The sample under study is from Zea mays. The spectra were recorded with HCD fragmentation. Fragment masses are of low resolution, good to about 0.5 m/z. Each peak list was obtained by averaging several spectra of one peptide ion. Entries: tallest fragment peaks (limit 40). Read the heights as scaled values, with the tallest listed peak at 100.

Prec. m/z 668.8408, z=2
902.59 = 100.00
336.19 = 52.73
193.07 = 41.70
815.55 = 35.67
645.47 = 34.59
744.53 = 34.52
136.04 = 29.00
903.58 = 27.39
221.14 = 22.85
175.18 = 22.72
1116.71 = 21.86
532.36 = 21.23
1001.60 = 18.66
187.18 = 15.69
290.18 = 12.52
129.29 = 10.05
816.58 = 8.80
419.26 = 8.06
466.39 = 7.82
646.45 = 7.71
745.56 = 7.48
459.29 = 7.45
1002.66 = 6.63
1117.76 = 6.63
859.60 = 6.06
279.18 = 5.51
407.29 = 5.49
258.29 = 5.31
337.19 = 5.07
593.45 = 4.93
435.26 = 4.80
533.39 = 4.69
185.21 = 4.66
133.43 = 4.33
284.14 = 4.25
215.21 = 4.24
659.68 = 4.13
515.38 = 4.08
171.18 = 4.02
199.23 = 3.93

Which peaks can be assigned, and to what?
175.18 y1 +R | 290.18 y2 +D | 419.26 y3 +E | 532.36 y4 +L | 645.47 y5 +I | 744.53 y6 +V | 815.55 y7 +A | 902.59 y8 +S | 1001.60 y9 +V | 1116.71 y10 +D | 221.14 b2 +GY | 336.19 b3 +D | 435.26 b4 +V | 593.45 b6 +SA | 515.38 y4-NH3 | 193.07 a2 | 407.29 a4 | 136.04 imm(Y) | 533.39 y4 isotope | 646.45 y5 isotope | 745.56 y6 isotope | 816.58 y7 isotope | 903.58 y8 isotope | 1002.66 y9 isotope | 1117.76 y10 isotope

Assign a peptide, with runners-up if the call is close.
GYDVSAVILEDR
Est. probability: 99%

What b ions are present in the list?
b2, b3, b4 and b6.